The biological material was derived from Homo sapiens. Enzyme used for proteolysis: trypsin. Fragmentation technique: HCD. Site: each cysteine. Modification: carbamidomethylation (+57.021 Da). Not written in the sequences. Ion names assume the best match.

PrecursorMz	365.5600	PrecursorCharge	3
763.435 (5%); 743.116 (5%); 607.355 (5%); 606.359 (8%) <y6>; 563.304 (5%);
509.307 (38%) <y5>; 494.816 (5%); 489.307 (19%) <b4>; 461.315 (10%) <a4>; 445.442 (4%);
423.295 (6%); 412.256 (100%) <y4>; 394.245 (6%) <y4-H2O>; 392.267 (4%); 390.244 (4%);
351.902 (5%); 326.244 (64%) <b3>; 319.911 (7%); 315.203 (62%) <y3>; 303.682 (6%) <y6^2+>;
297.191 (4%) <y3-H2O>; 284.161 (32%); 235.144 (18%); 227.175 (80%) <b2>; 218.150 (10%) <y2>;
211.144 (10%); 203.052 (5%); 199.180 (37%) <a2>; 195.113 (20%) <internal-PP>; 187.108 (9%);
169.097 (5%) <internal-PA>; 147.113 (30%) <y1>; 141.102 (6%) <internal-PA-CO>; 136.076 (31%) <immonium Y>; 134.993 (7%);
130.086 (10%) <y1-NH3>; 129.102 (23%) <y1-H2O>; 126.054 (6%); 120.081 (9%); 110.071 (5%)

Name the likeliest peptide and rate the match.
LIVYPPPPAK (0.99)

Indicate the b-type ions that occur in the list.
b2, b3 and b4.

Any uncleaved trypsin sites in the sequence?
Missed sites: 0.

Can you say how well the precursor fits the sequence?
Referenced to the computed m/z of 365.5585, the error is +4.2 ppm.